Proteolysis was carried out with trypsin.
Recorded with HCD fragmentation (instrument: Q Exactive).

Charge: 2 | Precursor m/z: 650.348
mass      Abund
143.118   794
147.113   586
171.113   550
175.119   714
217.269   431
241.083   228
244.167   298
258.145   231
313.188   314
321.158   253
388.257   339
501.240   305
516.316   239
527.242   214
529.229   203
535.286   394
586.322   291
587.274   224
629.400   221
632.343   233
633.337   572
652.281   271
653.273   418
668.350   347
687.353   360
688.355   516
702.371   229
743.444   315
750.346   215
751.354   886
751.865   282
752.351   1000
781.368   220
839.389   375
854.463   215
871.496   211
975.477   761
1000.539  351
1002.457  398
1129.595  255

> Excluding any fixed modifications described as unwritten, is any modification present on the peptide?
No, none to report.

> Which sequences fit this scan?
GLEEQNLQLQK
Confidence: 99%

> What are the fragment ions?
m/z 147.113: y1
m/z 388.257: y3
m/z 516.316: y4
m/z 629.400: y5
m/z 743.444: y6
m/z 871.496: y7
m/z 1000.539: y8
m/z 1129.595: y9
m/z 171.113: b2
m/z 258.145: y2-17
m/z 143.118: a2